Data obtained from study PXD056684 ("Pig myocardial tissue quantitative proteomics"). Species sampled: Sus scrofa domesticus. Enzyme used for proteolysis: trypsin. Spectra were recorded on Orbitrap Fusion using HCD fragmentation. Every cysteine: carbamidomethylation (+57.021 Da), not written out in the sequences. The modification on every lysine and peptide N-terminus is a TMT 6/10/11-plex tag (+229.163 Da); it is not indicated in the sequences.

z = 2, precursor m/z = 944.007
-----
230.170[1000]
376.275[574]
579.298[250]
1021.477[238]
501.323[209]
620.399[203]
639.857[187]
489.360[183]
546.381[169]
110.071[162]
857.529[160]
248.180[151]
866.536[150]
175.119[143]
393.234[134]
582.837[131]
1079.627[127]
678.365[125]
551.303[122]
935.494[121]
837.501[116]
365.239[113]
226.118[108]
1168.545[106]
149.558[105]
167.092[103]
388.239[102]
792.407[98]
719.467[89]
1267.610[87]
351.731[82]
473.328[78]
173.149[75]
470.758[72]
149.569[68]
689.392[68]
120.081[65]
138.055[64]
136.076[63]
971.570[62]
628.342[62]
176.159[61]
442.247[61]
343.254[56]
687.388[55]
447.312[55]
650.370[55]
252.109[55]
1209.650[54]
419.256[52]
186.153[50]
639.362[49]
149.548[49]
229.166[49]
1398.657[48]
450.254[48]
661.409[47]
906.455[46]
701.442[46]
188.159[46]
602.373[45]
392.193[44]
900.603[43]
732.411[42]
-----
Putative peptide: YGEVNNDFVMLK
Assignment confidence: confident
Next best: none found
PTMs: only the fixed ones
Matched intensity: 53%
Bond coverage: 11 of 11
Source protein: Ribosomal protein L3 like (RPL3L, A0A4X1VYX5)
Protein positions: 324-335
Observed mass: 1885.999 Da
Fragment assignments:
m/z 120.081: imm. F
m/z 136.076: imm. Y
m/z 230.170: cleaved tag
m/z 365.239: a1+
m/z 376.275: y1+
m/z 393.234: b1+
m/z 450.254: b2+
m/z 489.360: y2+
m/z 551.303: a3+
m/z 579.298: b3+
m/z 620.399: y3+
m/z 650.370: a4+
m/z 678.365: b4+
m/z 719.467: y4+
m/z 792.407: b5+
m/z 866.536: y5+
m/z 906.455: b6+
m/z 935.494: parent-NH3++
m/z 1021.477: b7+
m/z 1168.545: b8+
m/z 1209.650: y8+
m/z 1267.610: b9+
m/z 1398.657: b10+